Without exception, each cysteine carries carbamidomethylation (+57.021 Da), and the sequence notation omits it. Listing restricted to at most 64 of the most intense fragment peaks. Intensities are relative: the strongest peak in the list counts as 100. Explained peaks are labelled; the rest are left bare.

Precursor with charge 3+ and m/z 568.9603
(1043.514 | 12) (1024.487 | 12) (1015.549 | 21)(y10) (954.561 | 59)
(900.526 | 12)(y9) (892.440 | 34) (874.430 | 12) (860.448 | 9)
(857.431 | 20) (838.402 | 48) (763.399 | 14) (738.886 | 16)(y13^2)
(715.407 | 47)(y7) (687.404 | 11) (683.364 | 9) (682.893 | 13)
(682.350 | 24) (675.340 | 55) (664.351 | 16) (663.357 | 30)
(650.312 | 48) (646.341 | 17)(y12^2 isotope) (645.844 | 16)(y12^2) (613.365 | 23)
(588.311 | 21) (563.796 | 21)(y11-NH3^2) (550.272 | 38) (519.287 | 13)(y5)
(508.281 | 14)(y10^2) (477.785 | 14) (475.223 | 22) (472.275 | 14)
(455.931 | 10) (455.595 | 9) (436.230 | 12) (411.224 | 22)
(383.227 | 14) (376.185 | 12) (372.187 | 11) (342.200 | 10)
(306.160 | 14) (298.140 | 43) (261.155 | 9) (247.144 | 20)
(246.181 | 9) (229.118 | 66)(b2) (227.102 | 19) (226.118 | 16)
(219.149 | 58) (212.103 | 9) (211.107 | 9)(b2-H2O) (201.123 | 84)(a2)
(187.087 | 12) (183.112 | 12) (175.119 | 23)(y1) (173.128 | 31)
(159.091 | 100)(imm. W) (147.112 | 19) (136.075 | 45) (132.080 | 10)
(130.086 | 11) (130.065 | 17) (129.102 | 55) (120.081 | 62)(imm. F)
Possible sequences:
* VEWFQN[+0.9840]GKPVTVGSR [almost certain]
Molecular formula: C77H117N21O23
Precursor mass error: -2.4 ppm
Matched intensity: 33%
Neutral mass: 1703.859 Da

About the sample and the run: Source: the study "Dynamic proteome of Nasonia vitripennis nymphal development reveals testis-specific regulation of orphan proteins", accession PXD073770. Species: Nasonia vitripennis. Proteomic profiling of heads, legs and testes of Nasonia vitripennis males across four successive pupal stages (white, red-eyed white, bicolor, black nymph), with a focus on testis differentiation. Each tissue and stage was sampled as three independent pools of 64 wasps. Proteolysis: trypsin. Acquired on Q Exactive HF.